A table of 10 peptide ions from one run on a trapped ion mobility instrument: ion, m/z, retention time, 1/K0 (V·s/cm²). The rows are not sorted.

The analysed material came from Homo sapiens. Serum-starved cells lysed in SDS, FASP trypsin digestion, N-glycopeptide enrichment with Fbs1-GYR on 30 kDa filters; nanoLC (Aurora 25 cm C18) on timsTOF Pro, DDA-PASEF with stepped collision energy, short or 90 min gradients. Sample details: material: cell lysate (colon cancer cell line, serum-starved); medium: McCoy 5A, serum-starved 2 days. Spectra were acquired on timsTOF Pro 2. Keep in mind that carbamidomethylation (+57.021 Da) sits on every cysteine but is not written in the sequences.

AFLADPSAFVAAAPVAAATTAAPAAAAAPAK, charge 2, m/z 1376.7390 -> 1/K0 1.427, RT 88.1 min
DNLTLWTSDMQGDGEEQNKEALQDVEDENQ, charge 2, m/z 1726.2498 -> 1/K0 1.439, RT 75.1 min
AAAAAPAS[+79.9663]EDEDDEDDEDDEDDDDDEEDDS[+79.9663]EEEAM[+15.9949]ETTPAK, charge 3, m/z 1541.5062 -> 1/K0 1.142, RT 48.1 min
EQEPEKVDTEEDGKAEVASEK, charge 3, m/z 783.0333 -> 1/K0 0.911, RT 19.6 min
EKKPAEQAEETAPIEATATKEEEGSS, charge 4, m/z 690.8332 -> 1/K0 0.788, RT 29.9 min
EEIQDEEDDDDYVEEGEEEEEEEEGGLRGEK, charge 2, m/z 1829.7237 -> 1/K0 1.473, RT 56.6 min
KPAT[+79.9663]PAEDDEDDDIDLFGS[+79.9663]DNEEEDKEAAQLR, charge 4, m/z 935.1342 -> 1/K0 1.064, RT 66.7 min
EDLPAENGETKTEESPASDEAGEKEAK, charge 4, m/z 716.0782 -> 1/K0 0.932, RT 23.7 min
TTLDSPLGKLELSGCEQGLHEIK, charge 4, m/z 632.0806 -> 1/K0 0.892, RT 63.7 min
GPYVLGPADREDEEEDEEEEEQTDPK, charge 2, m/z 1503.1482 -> 1/K0 1.332, RT 41.7 min